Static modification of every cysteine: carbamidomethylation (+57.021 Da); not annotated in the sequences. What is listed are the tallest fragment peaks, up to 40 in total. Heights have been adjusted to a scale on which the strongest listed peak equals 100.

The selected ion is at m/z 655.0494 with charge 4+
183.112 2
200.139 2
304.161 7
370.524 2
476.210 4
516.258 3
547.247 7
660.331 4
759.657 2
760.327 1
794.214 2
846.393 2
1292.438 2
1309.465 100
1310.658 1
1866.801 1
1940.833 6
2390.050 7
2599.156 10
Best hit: QVIDASHAEGKWTGMCGELAGDER, probable, 90%
PTMs: only the fixed ones
Molecular formula: C108H169N33O39S2
Error: -0.5 ppm
Bonds covered: 8 of 23
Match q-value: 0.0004
Protein match: Phosphoenolpyruvate-protein phosphotransferase (ptsI, P08839)
Taxon: Escherichia coli
Precursor neutral mass: 2616.168 Da
Order taken from the database: Q1-V2, D4-H7, A8-C16, G17-E18, G21-D22, E23-R24
Fragment ions: 200.139 a2, 304.161 y2, 476.210 y4, 547.247 y5, 660.331 y6, 759.657 y21^3, 846.393 y8, 1866.801 y17, 1940.833 b18-NH3, 2390.050 y22

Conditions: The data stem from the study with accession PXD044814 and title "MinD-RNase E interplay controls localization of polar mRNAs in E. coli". Sample origin: Escherichia coli. Sample conditions: strain: chi1488 (minicell-producing); material: minicells (cell poles); extract: anti-GFP pull-down of MS2-GFP-bound RNA, on-bead tryptic digest. Proteolysis: trypsin. Source instrument: Q Exactive Plus. Where isotope peaks gave a fragment's charge, it was converted to its singly charged m/z.